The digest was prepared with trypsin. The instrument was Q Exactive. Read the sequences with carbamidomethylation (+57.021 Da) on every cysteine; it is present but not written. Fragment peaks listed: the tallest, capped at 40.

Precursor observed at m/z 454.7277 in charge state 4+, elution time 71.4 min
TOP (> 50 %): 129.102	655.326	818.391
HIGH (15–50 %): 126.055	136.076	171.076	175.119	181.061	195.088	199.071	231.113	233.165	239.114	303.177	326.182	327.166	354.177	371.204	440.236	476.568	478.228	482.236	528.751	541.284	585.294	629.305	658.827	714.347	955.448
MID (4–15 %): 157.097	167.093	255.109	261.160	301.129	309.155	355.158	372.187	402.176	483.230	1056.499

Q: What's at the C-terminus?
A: The residue is arginine (R).

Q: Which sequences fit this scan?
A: QSGVQFLTHYNTHQR
Confidence in the match: 99%

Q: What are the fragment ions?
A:
internal-GV-CO	129.102
immonium Y	136.076
internal-GV	157.097
y_1	175.119
b_2-NH3	199.071
internal-FL-CO	233.165
internal-TH	239.114
b_3-H2O	255.109
internal-FL	261.160
internal-HY	301.129
y_2	303.177
b_4-H2O	354.177
b_4-NH3	355.158
b_4	372.187
internal-THY	402.176
y_3	440.236
y_7^2	478.228
y_11^3	482.236
y_8^2	528.751
y_4	541.284
y_9^2	585.294
b_6-H2O	629.305
y_5	655.326
y_10^2	658.827
y_11-NH3^2	714.347
y_6	818.391
y_7	955.448
y_8	1056.499

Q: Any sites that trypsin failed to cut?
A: None present.

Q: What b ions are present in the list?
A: b4.